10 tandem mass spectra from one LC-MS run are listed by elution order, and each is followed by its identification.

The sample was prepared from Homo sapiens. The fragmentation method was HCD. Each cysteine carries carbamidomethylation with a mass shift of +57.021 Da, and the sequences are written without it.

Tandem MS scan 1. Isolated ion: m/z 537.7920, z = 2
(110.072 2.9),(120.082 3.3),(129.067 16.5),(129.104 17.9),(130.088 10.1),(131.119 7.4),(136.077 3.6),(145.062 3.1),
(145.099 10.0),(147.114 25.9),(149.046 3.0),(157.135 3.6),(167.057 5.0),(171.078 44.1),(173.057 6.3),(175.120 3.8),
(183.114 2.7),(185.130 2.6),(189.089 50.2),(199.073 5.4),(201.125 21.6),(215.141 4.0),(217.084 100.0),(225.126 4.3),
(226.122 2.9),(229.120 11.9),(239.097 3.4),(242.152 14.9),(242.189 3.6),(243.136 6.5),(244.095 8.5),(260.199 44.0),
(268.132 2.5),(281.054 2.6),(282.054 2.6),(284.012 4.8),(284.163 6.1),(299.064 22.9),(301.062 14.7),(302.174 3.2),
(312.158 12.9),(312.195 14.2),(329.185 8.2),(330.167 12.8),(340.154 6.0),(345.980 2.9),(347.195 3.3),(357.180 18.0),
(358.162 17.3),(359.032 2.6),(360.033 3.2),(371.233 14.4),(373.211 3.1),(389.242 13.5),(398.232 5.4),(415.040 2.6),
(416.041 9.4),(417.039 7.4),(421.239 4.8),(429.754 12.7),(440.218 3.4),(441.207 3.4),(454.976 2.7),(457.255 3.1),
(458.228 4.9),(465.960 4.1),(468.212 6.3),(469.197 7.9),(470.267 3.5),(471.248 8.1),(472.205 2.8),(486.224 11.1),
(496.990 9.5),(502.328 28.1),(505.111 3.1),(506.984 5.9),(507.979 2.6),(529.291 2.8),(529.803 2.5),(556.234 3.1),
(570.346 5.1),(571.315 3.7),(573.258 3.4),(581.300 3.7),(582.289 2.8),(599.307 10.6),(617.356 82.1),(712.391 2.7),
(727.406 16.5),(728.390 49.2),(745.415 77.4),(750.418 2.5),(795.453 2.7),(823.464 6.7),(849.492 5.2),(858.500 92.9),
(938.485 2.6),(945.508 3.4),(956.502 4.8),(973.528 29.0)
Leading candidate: TDLQDLELK
Estimated confidence: 99%
Not ruled out: -
Assigned peaks: 129.104: y1-H2O | 130.088: y1-NH3 | 147.114: y1 | 189.089: a2 | 199.073: b2-H2O | 201.125: internal DL-CO | 215.141: internal LE-CO | 217.084: b2 | 225.126: internal LE-H2O | 229.120: internal DL | 242.152: internal LQ | 242.189: y2-H2O | 243.136: internal LE | 244.095: internal QD | 260.199: y2 | 302.174: a3 | 312.158: b3-H2O | 330.167: b3 | 340.154: internal DLE-H2O | 357.180: internal DLQ | 358.162: internal DLE | 371.233: y3-H2O | 373.211: y6²⁺ | 389.242: y3 | 421.239: y7-NH3²⁺ | 429.754: y7²⁺ | 440.218: b4-H2O | 458.228: b4 | 470.267: internal LQDL | 471.248: internal DLEL | 472.205: internal DLQD | 486.224: internal QDLE | 502.328: y4 | 556.234: b5-NH3 | 573.258: b5 | 617.356: y5 | 727.406: y6-H2O | 728.390: y6-NH3 | 745.415: y6 | 858.500: y7 | 956.502: y8-NH3 | 973.528: y8

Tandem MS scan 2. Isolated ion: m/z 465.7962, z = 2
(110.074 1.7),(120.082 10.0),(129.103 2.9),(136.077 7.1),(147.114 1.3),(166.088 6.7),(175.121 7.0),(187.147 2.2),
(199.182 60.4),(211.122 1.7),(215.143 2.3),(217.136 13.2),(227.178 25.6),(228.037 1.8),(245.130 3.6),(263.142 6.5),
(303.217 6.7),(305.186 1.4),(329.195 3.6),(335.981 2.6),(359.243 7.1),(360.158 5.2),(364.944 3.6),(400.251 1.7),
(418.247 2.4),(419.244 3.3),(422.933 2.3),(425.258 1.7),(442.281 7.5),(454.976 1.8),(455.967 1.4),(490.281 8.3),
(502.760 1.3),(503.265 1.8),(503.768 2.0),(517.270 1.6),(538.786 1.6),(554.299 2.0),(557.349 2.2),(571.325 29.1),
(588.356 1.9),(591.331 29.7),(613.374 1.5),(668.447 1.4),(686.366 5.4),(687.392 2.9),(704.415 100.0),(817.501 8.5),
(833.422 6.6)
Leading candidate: IILTARPF
Estimated confidence: 99%
Not ruled out: -
Assigned peaks: 120.082: immonium F | 166.088: y1 | 187.147: internal LT-CO | 199.182: a2 | 215.143: internal LT | 227.178: b2 | 245.130: y2-H2O | 263.142: y2 | 329.195: internal TAR | 400.251: y7-H2O²⁺ | 419.244: y3 | 442.281: internal LTAR | 490.281: y4 | 591.331: y5 | 668.447: b6 | 687.392: y6-NH3 | 704.415: y6 | 817.501: y7

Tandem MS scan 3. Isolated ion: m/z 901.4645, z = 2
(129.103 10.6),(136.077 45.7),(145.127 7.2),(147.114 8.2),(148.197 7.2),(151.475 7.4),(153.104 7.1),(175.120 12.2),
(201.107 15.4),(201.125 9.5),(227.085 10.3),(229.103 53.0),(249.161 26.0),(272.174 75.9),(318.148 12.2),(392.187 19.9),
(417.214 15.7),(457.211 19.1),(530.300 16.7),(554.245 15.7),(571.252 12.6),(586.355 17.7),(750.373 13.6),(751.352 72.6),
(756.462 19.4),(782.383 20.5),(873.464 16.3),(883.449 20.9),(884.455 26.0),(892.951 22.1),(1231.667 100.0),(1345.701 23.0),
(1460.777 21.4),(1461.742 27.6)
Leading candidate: PMIDNPSYQGIWKPR
Estimated confidence: 99%
Not ruled out: -
Assigned peaks: 136.077: immonium Y | 175.120: y1 | 201.107: a2 | 229.103: b2 | 272.174: y2 | 457.211: b4 | 571.252: b5 | 586.355: y4 | 756.462: y6 | 892.951: precursor-NH3²⁺ | 1231.667: y10 | 1345.701: y11

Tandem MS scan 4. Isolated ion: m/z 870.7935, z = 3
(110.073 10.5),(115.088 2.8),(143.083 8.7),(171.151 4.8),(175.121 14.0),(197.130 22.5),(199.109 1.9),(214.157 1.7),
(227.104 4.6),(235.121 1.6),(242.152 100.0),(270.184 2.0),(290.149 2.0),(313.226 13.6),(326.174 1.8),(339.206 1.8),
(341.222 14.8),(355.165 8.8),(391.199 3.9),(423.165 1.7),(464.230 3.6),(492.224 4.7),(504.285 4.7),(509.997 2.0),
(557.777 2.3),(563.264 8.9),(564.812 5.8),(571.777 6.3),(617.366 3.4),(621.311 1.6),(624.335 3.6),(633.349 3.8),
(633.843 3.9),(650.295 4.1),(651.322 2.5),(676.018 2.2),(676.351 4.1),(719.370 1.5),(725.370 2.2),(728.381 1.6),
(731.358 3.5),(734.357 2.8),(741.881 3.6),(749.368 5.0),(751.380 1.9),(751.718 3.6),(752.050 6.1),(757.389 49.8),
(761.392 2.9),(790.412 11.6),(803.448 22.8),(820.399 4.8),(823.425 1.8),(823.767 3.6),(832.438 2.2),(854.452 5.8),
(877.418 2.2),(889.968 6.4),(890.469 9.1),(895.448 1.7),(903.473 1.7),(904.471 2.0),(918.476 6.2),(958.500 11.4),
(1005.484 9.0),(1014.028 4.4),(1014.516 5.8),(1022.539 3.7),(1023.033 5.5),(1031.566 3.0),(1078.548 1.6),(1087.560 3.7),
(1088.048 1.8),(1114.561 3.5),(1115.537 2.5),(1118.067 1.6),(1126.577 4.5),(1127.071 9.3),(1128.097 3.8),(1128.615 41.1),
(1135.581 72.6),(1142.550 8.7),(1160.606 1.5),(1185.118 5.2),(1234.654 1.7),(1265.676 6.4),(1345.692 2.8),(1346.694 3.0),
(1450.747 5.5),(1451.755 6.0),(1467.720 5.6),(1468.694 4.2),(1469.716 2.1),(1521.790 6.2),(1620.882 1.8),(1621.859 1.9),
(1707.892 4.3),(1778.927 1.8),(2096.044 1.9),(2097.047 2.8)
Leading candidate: AAVVPEQHASVAGQHPLDWLLTDR
Estimated confidence: 99%
Not ruled out: -
Assigned peaks: 110.073: immonium H | 115.088: a2 | 143.083: b2 | 175.121: y1 | 197.130: internal VP | 199.109: internal PE-CO | 214.157: a3 | 227.104: internal PE | 235.121: internal HP | 242.152: b3 | 270.184: internal AVV | 290.149: y2 | 313.226: a4 | 326.174: internal VPE | 341.222: b4 | 355.165: internal PEQ | 391.199: y3 | 492.224: internal PEQH | 504.285: y4 | 563.264: internal PEQHA | 564.812: y9²⁺ | 617.366: y5 | 624.335: y10-H2O²⁺ | 633.349: y10²⁺ | 650.295: internal PEQHAS | 741.881: b15²⁺ | 761.392: y13²⁺ | 790.412: b16²⁺ | 803.448: y6 | 832.438: b8 | 854.452: y15²⁺ | 889.968: y16²⁺ | 890.469: y16²⁺ isotope | 895.448: b18-H2O²⁺ | 903.473: b9 | 904.471: b18²⁺ | 918.476: y7 | 958.500: y17²⁺ | 1014.028: y18-NH3²⁺ | 1022.539: y18²⁺ | 1023.033: y18²⁺ isotope | 1031.566: y8 | 1078.548: y19-NH3²⁺ | 1126.577: y20-H2O²⁺ | 1127.071: y20-NH3²⁺ | 1128.615: y9 | 1135.581: y20²⁺ | 1160.606: b12 | 1185.118: y21²⁺ | 1234.654: y22²⁺ | 1265.676: y10 | 1345.692: b14 | 1346.694: b14 isotope | 1450.747: y12 | 1451.755: y12 isotope | 1521.790: y13 | 1620.882: y14 | 1707.892: y15 | 1778.927: y16

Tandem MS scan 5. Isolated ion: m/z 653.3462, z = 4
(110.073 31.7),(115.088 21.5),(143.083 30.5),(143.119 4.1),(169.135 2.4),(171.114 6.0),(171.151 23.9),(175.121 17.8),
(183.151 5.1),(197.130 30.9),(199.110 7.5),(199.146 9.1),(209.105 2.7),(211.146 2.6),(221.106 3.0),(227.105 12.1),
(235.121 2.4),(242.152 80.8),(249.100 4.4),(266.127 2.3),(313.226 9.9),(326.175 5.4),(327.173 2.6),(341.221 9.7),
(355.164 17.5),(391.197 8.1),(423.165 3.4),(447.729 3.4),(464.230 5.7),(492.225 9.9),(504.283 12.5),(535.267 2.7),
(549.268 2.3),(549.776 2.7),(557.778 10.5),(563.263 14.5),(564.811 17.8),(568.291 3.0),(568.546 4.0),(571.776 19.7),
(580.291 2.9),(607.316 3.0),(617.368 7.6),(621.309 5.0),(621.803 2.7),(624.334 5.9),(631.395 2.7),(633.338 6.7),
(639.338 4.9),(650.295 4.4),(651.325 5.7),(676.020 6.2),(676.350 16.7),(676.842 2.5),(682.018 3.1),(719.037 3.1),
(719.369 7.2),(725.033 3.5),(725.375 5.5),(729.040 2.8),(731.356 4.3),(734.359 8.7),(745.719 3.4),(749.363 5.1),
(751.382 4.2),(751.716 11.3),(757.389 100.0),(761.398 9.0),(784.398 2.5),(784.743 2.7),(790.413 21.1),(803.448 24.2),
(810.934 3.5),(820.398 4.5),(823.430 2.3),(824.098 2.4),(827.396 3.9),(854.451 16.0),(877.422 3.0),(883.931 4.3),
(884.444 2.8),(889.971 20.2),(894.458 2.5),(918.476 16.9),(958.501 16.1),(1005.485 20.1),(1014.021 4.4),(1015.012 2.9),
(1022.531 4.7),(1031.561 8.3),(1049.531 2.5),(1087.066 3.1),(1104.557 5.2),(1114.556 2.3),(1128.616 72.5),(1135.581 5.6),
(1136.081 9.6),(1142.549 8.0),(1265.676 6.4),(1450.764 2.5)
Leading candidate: AAVVPEQHASVAGQHPLDWLLTDR
Estimated confidence: 99%
Not ruled out: -
Assigned peaks: 110.073: immonium H | 115.088: a2 | 143.083: b2 | 143.119: internal AV-CO | 169.135: internal VP-CO | 171.114: internal AV | 171.151: internal VV-CO | 175.121: y1 | 183.151: internal PL-CO | 197.130: internal VP | 199.110: internal PE-CO | 199.146: internal VV | 209.105: internal HA | 211.146: internal PL | 227.105: internal PE | 235.121: internal HP | 242.152: b3 | 266.127: internal QH | 313.226: a4 | 326.175: internal VPE | 341.221: b4 | 355.164: internal PEQ | 391.197: y3 | 492.225: internal PEQH | 504.283: y4 | 563.263: internal PEQHA | 564.811: y9²⁺ | 617.368: y5 | 624.334: y10-H2O²⁺ | 633.338: y10²⁺ | 639.338: y17³⁺ | 650.295: internal PEQHAS | 682.018: y18³⁺ | 725.033: y19³⁺ | 757.389: y20³⁺ | 761.398: y13²⁺ | 790.413: b16²⁺ | 803.448: y6 | 810.934: y14²⁺ | 823.430: y22³⁺ | 854.451: y15²⁺ | 889.971: y16²⁺ | 918.476: y7 | 958.501: y17²⁺ | 1014.021: y18-NH3²⁺ | 1022.531: y18²⁺ | 1031.561: y8 | 1128.616: y9 | 1135.581: y20²⁺ | 1136.081: y20²⁺ isotope | 1265.676: y10 | 1450.764: y12

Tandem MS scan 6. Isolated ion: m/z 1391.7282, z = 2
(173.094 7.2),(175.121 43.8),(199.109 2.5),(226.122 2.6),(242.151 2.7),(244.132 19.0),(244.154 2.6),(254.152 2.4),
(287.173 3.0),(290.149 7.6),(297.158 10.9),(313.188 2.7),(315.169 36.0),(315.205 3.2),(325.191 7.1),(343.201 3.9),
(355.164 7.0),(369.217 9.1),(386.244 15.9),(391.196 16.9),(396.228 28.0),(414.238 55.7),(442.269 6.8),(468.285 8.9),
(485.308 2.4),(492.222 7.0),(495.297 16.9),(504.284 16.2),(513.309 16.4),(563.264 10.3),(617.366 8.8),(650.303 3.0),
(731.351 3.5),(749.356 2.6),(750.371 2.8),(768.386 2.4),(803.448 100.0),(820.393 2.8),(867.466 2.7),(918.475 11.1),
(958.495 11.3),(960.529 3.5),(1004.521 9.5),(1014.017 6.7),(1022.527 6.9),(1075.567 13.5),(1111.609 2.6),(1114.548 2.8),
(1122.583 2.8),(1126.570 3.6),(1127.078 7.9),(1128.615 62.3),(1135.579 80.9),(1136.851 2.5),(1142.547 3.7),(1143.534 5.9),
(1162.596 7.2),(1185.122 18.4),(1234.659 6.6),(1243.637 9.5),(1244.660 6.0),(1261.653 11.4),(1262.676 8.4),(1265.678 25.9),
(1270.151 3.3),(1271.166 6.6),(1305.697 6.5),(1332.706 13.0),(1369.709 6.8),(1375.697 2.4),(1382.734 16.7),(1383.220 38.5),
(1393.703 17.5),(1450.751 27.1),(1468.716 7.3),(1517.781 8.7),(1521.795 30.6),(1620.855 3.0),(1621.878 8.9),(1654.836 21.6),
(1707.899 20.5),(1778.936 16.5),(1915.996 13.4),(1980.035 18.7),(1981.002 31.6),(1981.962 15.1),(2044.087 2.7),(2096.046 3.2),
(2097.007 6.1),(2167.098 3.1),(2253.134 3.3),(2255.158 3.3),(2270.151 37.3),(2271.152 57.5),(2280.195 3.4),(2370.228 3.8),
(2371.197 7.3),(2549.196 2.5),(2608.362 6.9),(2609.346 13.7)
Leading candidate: TAAAVVPEQHASVAGQHPLDWLLTDR
Estimated confidence: 99%
Not ruled out: -
Assigned peaks: 173.094: b2 | 175.121: y1 | 226.122: b3-H2O | 242.151: internal AAV | 244.132: b3 | 287.173: a4 | 290.149: y2 | 297.158: b4-H2O | 313.188: internal AAAV | 315.169: b4 | 355.164: internal PEQ | 386.244: a5 | 391.196: y3 | 396.228: b5-H2O | 414.238: b5 | 492.222: internal PEQH | 495.297: b6-H2O | 504.284: y4 | 513.309: b6 | 563.264: internal PEQHA | 617.366: y5 | 803.448: y6 | 867.466: b9 | 918.475: y7 | 958.495: y17²⁺ | 1004.521: b10 | 1014.017: y18-NH3²⁺ | 1022.527: y18²⁺ | 1075.567: b11 | 1126.570: y20-H2O²⁺ | 1127.078: y20-NH3²⁺ | 1128.615: y9 | 1135.579: y20²⁺ | 1162.596: b12 | 1185.122: y21²⁺ | 1234.659: y22²⁺ | 1243.637: b13-H2O | 1261.653: b13 | 1265.678: y10 | 1270.151: y23²⁺ | 1305.697: y24²⁺ | 1332.706: b14 | 1382.734: precursor-H2O²⁺ | 1383.220: precursor-NH3²⁺ | 1450.751: y12 | 1517.781: b16 | 1521.795: y13 | 1620.855: y14 | 1654.836: b17 | 1707.899: y15 | 1778.936: y16 | 1915.996: y17 | 1980.035: b20 | 2253.134: y20-NH3 | 2270.151: y20 | 2271.152: y20 isotope | 2608.362: b25 | 2609.346: b25 isotope

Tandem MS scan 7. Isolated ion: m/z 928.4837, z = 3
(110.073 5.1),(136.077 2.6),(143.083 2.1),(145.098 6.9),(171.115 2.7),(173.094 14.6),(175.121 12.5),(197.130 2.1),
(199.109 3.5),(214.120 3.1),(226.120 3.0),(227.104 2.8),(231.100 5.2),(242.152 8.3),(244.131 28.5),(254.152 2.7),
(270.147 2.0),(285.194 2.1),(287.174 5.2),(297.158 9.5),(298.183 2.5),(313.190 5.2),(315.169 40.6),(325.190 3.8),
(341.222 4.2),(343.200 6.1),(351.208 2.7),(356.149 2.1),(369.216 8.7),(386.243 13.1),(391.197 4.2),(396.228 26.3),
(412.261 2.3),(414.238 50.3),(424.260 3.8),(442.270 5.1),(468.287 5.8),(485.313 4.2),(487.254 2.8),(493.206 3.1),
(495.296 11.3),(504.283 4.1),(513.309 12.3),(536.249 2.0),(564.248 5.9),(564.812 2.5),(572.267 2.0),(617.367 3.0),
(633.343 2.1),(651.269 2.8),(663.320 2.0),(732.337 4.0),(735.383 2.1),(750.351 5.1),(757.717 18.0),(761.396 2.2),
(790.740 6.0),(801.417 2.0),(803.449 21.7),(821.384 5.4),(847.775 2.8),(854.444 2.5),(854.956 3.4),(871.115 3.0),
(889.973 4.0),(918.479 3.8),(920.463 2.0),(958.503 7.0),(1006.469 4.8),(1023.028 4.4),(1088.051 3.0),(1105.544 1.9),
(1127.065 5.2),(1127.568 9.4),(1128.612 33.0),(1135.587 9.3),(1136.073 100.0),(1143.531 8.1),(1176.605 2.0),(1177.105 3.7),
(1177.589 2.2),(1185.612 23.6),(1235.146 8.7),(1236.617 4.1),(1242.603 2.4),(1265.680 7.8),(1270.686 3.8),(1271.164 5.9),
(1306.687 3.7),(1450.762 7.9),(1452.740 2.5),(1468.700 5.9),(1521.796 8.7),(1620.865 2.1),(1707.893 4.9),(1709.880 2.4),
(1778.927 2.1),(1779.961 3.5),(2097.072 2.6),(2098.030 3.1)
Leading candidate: TAAAVVPEQ(deam)HASVAGQHPLDWLLTDR
Estimated confidence: 99%
Not ruled out: -
Assigned peaks: 110.073: immonium H | 143.083: internal AA | 145.098: a2 | 171.115: internal AV | 173.094: b2 | 175.121: y1 | 197.130: internal VP | 199.109: internal PE-CO | 214.120: internal AAA | 226.120: b3-H2O | 227.104: internal PE | 242.152: internal AAV | 244.131: b3 | 287.174: a4 | 297.158: b4-H2O | 313.190: internal AAAV | 315.169: b4 | 341.222: internal AAVV | 356.149: internal PEQ(deam) | 386.243: a5 | 391.197: y3 | 396.228: b5-H2O | 414.238: b5 | 485.313: a6 | 487.254: y4-NH3 | 493.206: internal PEQ(deam)H | 495.296: b6-H2O | 504.283: y4 | 513.309: b6 | 564.248: internal PEQ(deam)HA | 564.812: y9²⁺ | 617.367: y5 | 633.343: y10²⁺ | 761.396: y13²⁺ | 803.449: y6 | 854.444: y15²⁺ | 889.973: y16²⁺ | 918.479: y7 | 958.503: y17²⁺ | 1023.028: y18²⁺ | 1127.065: y20-H2O²⁺ | 1127.568: y20-NH3²⁺ | 1128.612: y9 | 1136.073: y20²⁺ | 1176.605: y21-H2O²⁺ | 1177.105: y21-NH3²⁺ | 1185.612: y21²⁺ | 1235.146: y22²⁺ | 1265.680: y10 | 1450.762: y12 | 1521.796: y13 | 1620.865: y14 | 1707.893: y15 | 1778.927: y16

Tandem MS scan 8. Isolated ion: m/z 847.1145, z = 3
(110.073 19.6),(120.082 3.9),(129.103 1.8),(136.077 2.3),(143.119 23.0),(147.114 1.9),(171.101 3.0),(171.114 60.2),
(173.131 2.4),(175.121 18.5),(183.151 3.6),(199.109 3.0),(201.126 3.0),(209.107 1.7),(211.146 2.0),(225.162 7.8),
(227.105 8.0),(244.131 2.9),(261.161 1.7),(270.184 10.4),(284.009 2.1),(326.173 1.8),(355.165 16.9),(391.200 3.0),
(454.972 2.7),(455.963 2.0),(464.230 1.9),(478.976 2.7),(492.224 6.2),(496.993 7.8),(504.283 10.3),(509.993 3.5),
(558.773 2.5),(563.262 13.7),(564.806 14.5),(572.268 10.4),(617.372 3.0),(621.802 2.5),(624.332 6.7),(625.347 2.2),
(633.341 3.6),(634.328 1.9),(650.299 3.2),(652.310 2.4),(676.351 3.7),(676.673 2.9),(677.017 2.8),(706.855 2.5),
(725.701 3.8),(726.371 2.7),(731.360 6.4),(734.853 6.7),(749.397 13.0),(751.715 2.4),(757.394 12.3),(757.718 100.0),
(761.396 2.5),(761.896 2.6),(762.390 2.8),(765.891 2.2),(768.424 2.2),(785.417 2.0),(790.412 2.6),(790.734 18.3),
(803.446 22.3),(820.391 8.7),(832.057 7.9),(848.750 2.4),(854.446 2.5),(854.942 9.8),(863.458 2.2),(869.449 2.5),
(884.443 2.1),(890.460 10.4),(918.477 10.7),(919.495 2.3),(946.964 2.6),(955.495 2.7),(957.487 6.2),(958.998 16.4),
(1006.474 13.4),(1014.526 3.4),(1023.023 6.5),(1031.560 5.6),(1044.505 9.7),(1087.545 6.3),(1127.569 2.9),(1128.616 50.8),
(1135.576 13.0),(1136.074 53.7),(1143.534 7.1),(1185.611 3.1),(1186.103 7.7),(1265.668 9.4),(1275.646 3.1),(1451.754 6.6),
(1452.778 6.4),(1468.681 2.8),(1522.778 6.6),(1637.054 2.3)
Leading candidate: AVVPEQHASVAGQHPLDWLLTDR
Estimated confidence: 98%
Not ruled out: -
Assigned peaks: 110.073: immonium H | 143.119: a2 | 171.114: b2 | 175.121: y1 | 244.131: y4-NH3²⁺ | 270.184: b3 | 326.173: internal VPE | 355.165: internal PEQ | 391.200: y3 | 492.224: internal PEQH | 504.283: y4 | 563.262: internal PEQHA | 564.806: y9²⁺ | 617.372: y5 | 624.332: b6 | 633.341: y10²⁺ | 650.299: internal PEQHAS | 761.396: b7 | 790.412: y21³⁺ | 803.446: y6 | 854.446: y15²⁺ | 918.477: y7 | 1014.526: y8-NH3 | 1031.560: y8 | 1128.616: y9 | 1135.576: y20²⁺ | 1265.668: y10

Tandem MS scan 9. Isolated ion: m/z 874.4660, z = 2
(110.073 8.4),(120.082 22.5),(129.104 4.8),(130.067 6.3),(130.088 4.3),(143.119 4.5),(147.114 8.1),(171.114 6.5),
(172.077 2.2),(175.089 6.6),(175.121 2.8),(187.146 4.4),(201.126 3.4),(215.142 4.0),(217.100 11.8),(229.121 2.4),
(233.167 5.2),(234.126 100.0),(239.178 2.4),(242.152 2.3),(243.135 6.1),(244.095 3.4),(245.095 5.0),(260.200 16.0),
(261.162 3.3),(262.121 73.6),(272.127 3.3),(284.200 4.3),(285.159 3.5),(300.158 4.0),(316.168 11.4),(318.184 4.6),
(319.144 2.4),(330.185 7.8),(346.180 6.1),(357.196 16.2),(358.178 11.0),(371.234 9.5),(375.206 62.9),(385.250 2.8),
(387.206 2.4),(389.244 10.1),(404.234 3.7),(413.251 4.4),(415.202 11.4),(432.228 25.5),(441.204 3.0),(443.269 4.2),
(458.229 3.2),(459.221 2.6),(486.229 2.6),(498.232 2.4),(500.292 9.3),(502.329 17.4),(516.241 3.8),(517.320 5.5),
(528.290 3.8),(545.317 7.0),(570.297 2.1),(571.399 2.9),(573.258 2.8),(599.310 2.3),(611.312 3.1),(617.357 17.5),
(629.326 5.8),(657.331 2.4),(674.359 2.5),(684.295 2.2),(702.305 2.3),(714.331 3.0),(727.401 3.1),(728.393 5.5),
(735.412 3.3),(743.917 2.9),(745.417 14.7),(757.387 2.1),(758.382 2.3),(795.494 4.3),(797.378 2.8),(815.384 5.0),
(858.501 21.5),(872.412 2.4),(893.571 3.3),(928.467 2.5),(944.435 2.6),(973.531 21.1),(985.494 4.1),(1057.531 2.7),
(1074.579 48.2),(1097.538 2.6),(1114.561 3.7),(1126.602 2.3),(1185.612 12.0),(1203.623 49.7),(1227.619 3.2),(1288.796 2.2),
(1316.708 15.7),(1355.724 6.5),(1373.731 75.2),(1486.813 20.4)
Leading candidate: NFLGLETDLQDLELK
Estimated confidence: 99%
Not ruled out: -
Assigned peaks: 120.082: immonium F | 129.104: y1-H2O | 130.088: y1-NH3 | 143.119: internal LG-CO | 147.114: y1 | 171.114: internal LG | 201.126: internal DL-CO | 215.142: internal LE-CO | 229.121: internal DL | 233.167: internal FL-CO | 234.126: a2 | 242.152: internal LQ | 243.135: internal LE | 244.095: internal QD | 245.095: b2-NH3 | 260.200: y2 | 261.162: internal FL | 262.121: b2 | 284.200: internal LGL | 300.158: internal GLE | 318.184: internal FLG | 357.196: b3-H2O | 358.178: b3-NH3 | 371.234: y3-H2O | 375.206: b3 | 389.244: y3 | 404.234: a4 | 415.202: b4-NH3 | 432.228: b4 | 458.229: internal TDLQ | 502.329: y4 | 517.320: a5 | 528.290: b5-NH3 | 545.317: b5 | 617.357: y5 | 657.331: b6-NH3 | 674.359: b6 | 727.401: y6-H2O | 728.393: y6-NH3 | 743.917: y13²⁺ | 745.417: y6 | 758.382: b7-NH3 | 858.501: y7 | 973.531: y8 | 1074.579: y9 | 1114.561: b10-NH3 | 1185.612: y10-H2O | 1203.623: y10 | 1316.708: y11 | 1355.724: y12-H2O | 1373.731: y12 | 1486.813: y13

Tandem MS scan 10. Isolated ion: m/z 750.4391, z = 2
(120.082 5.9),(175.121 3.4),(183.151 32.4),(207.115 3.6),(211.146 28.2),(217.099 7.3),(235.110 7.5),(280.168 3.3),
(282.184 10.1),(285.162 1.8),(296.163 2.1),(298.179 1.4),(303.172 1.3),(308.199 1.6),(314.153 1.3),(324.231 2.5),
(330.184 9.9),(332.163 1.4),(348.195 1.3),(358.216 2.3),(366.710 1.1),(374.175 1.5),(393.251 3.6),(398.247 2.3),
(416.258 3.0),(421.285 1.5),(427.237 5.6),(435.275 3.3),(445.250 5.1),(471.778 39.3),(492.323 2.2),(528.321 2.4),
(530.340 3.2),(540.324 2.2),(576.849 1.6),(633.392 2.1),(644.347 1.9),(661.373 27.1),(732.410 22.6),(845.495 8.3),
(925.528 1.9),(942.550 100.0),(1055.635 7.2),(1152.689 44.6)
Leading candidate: FSLPLPLAPEFIR
Estimated confidence: 99%
Not ruled out: -
Assigned peaks: 120.082: immonium F | 175.121: y1 | 183.151: internal LP-CO | 207.115: a2 | 211.146: internal LP | 217.099: b2-H2O | 235.110: b2 | 280.168: internal SLP-H2O | 282.184: internal PLA | 298.179: internal SLP | 308.199: internal PLP | 324.231: internal LPL | 330.184: b3-H2O | 348.195: b3 | 366.710: y6²⁺ | 374.175: internal PEF | 421.285: internal LPLP | 427.237: b4-H2O | 435.275: y3 | 445.250: b4 | 471.778: y8²⁺ | 492.323: internal PLPLA | 528.321: y9²⁺ | 540.324: b5-H2O | 576.849: y10²⁺ | 633.392: y11²⁺ | 644.347: y5-NH3 | 661.373: y5 | 732.410: y6 | 845.495: y7 | 925.528: y8-NH3 | 942.550: y8 | 1055.635: y9 | 1152.689: y10